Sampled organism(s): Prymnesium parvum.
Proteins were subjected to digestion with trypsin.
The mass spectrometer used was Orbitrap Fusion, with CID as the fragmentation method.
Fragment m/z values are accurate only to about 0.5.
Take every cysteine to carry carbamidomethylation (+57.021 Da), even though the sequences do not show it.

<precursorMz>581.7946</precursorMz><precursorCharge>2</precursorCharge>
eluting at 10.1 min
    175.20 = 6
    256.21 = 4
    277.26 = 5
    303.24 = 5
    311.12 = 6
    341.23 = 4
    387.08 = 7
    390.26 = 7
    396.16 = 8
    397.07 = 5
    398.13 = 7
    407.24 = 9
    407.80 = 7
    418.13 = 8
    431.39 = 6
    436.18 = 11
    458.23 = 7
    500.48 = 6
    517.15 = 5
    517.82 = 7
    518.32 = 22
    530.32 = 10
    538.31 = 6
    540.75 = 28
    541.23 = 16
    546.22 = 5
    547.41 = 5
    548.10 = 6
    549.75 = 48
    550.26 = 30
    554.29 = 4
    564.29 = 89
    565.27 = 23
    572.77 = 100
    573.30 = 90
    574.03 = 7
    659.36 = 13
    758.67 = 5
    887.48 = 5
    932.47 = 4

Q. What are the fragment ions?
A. y_1 (175.20), y_2 (303.24), y_3 (431.39), y_4 (530.32), y_5 (659.36), b_2 (277.26), b_3-H2O (387.08), parent-H2O++ (572.77)

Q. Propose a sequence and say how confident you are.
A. EM(ox)QVEVQKR
ID confidence: near certain
Other contenders: n/a

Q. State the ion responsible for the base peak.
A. At m/z 572.77: parent-H2O++, corresponding to the whole peptide after loss of water.